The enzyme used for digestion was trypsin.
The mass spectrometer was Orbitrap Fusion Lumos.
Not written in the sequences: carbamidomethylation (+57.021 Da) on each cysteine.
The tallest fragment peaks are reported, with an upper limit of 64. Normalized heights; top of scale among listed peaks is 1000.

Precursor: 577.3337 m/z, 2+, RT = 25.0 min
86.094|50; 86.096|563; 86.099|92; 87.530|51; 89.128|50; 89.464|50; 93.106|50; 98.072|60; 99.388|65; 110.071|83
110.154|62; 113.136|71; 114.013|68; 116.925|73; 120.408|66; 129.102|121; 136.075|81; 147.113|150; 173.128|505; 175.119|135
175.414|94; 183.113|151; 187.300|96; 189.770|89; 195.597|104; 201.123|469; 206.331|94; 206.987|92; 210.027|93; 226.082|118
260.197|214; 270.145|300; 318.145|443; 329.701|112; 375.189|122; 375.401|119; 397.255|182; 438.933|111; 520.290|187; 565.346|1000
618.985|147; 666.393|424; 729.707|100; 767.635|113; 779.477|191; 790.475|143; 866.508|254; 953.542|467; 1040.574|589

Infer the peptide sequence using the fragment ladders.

For precursor m/z 577.3337 and charge 2+: neutral mass 1152.653 Da.

y series, reading in from the C-terminus, initial value water plus a proton (19.018):
y1 147.113: +128.095 = K
y2 260.197: +113.084 = L/I
y3 397.255: +137.058 = H
y5 565.346: +168.091 = maybe A + P; order not shown
y6 666.393: +101.047 = T
y7 779.477: +113.084 = L/I
y8 866.508: +87.031 = S
y9 953.542: +87.034 = S
y10 1040.574: +87.032 = S
Gap from the last y ion to MH+: 113.09 = L/I

b series read N-terminus first; origin at a proton (1.007):
b2 201.123: +200.116 = maybe L/I + S, or T + V; order not shown
b4 375.189: +174.066 = possibly S + S

Combined: LSSSLT[168.091 Da]HLK. These steps give only the mass of each gap. Mass does not tell L from I, so L stands for either.

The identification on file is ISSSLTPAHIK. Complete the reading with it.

PA accounts for the 168.091 gap (calc. 168.090).
The peptide's calculated mass is 1152.650 Da.

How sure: almost certain
Explained peaks: 565.346 = y_5, 1040.574 = y_10, 86.096 = immonium L/I, 173.128 = a_2, 201.123 = b_2, 953.542 = y_9, 666.393 = y_6, 270.145 = b_3-18, 866.508 = y_8, 260.197 = y_2, 779.477 = y_7, 397.255 = y_3, 183.113 = b_2-18, 147.113 = y_1, 375.189 = b_4, 129.102 = y_1-18, 110.071 = immonium H